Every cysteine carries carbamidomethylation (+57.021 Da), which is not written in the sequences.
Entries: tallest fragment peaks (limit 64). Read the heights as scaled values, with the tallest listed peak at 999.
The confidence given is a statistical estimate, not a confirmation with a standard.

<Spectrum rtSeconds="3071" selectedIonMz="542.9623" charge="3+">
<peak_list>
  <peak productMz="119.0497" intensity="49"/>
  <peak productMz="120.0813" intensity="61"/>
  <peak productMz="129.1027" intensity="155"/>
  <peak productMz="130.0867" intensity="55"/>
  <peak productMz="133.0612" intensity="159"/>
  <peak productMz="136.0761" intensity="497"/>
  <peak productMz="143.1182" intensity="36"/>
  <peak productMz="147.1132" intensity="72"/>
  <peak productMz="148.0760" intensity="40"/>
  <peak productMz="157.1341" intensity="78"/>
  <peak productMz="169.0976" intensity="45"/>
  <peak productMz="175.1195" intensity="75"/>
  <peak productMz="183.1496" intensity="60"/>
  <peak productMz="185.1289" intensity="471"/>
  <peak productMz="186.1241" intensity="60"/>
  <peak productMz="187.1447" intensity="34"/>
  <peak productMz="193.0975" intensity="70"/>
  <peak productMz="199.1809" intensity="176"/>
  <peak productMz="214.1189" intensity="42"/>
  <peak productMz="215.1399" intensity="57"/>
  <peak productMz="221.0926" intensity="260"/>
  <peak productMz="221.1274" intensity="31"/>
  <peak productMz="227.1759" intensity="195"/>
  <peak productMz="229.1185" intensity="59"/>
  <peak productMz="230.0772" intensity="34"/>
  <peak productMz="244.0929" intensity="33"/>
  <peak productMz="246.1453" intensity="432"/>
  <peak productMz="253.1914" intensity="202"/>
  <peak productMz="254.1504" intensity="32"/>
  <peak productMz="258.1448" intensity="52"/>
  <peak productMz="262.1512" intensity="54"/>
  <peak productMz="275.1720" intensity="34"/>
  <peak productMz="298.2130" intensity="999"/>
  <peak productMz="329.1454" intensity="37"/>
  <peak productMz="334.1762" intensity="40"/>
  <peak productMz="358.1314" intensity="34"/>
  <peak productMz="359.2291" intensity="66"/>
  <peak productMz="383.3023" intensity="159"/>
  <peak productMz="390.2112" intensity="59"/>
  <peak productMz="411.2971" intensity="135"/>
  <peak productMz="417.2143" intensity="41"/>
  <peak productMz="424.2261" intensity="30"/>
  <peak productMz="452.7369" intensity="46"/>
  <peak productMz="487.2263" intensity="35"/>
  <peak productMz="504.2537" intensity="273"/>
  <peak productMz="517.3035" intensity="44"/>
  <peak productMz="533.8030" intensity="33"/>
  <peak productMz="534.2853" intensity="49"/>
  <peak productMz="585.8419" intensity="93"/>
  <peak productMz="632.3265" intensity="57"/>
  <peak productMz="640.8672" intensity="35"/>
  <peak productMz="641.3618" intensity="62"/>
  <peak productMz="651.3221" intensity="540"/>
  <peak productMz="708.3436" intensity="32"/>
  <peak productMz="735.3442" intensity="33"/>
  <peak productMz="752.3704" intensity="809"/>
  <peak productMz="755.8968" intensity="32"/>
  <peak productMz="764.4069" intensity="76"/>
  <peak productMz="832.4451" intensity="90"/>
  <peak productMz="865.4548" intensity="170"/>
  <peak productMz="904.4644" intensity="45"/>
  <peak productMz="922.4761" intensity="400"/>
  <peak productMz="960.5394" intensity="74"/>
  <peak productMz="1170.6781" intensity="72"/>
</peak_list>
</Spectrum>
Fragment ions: 129.1027: y_1-H2O; 130.0867: y_1-NH3; 147.1132: y_1; 186.1241: a_2; 214.1189: b_2; 258.1448: y_2-NH3; 275.1720: y_2; 329.1454: b_3; 517.3035: y_4; 585.8419: y_10 2+; 632.3265: y_5; 640.8672: y_11-H2O 2+; 641.3618: y_11-NH3 2+; 755.8968: y_13-NH3 2+; 764.4069: y_13 2+; 832.4451: y_7; 960.5394: y_8; 1170.6781: y_10
Rank 1: VNDQPIKSIDELQK, probability 0.90
Modified residues: none
Chemical formula: C70H119N19O25
Precursor mass error: +1.6 ppm
Share of listed intensity explained: 14%
Backbone bonds with an ion: 10 of 13
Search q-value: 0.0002
Protein: Probable periplasmic serine endoprotease DegP-like (htrA, D8DWJ3)
Likely co-fragmented peptide: YGLTFNQSR, charge 2, m/z 543.27; its peaks: 175.1195: y_1; 221.0926: b_2; 262.1512: y_2; 334.1762: b_3; 390.2112: y_3; 504.2537: y_4; 651.3221: y_5; 752.3704: y_6; 865.4548: y_7; 922.4761: y_8

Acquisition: Derived from Segatella baroniae B14. The sample: strain: B14; material: cells; medium: M2-B. enzyme=trypsin. The peptide ions were fragmented by HCD; the mass spectrometer was Q Exactive HF.